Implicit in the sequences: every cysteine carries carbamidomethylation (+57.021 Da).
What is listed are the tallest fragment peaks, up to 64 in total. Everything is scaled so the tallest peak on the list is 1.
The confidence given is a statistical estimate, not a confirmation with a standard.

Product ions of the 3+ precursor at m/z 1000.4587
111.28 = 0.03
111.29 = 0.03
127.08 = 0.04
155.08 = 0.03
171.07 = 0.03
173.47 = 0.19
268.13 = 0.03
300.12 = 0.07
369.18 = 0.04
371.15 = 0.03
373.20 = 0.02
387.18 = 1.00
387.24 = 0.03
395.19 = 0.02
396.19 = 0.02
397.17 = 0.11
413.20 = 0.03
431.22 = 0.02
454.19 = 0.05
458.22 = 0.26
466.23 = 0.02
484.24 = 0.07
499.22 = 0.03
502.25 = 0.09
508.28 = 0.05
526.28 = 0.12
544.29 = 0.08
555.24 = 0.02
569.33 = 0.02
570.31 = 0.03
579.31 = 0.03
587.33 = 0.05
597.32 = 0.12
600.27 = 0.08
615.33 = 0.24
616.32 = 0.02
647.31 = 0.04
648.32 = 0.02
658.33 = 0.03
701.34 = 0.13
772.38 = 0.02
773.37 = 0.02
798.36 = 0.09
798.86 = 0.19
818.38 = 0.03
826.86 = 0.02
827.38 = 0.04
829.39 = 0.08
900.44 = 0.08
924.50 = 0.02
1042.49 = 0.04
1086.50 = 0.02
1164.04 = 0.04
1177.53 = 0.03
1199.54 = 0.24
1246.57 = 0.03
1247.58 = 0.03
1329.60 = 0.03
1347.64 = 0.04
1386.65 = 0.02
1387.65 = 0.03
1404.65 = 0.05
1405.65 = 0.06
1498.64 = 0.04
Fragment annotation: 701.34 -> y7 | 772.38 -> y8 +A | 829.39 -> y9 +G | 900.44 -> y10 +A | 1086.50 -> y12 +GE | 1199.54 -> y13 +P[Oxidation] | 600.27 -> y13^2+ | 1498.64 -> y16 +P[Oxidation]GE | 798.36 -> y17^2+ +P | 826.86 -> y18^2+ +G | 155.08 -> b2 +GP | 647.31 -> b8 | 1042.49 -> b12 | 1246.57 -> b14 +GF | 1347.64 -> b15 +T | 1404.65 -> b16 +G | 1329.60 -> b15-H2O | 1386.65 -> b16-H2O | 1387.65 -> b16-NH3 | 127.08 -> a2 | 268.13 -> internal P[Oxidation]GP | 300.12 -> internal P[Oxidation]GE | 369.18 -> internal TGPP[Oxidation] | 371.15 -> internal P[Oxidation]GEA | 396.19 -> internal P[Oxidation]GPQ | 397.17 -> internal PP[Oxidation]GE | 499.22 -> internal P[Oxidation]GEAGA | 1247.58 -> b14 iso1 | 1405.65 -> b16 iso1
Suggested sequence: GPPGPPGSP[Oxidation]GPQGFTGPP[Oxidation]GEP[Oxidation]GEAGAP[Oxidation]GAMGPR
Estimated probability: 0.30
Close rivals: GPPGPPGSP[Oxidation]GPQGFTGPP[Oxidation]GEP[Oxidation]GEAGAPGAM[Oxidation]GPR (prob. 0.05)
Neutral mass: 2998.354 Da

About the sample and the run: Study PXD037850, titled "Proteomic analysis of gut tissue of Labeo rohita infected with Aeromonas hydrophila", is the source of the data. The origin of the sample is Labeo rohita. Sample conditions: material: intestine tissue; treatment: vehicle (PBS injection); time: 48 hours post infection. The sample was digested using trypsin. Measured on Orbitrap Fusion (HCD).